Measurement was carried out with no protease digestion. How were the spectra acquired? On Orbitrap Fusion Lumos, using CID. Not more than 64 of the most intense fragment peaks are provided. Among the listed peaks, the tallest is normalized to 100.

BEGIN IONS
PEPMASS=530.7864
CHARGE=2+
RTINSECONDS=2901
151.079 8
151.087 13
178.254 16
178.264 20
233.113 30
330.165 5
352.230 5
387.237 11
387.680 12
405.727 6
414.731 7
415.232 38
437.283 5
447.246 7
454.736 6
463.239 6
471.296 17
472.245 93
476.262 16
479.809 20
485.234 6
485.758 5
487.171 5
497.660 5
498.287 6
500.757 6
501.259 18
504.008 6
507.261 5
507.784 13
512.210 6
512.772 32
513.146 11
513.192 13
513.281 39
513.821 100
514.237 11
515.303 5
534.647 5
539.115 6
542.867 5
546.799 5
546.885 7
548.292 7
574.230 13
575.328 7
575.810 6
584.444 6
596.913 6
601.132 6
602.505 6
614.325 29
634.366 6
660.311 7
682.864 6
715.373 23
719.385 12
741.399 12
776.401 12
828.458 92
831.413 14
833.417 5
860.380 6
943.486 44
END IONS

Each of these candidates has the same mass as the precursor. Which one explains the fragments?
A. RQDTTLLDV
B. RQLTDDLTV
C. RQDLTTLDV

Answer C: RQDLTTLDV. Count the b and y ions that match: 7 for A, 5 for B and 11 for C.

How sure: 0.99
Explained peaks: 233.113: y2, 447.246: y4, 548.292: y5, 776.401: y7, 513.281: b4, 614.325: b5, 715.373: b6, 828.458: b7, 414.731: b7²⁺, 943.486: b8, 472.245: b8²⁺, 405.727: b7-H2O²⁺, 463.239: b8-H2O²⁺, 330.165: internal DLT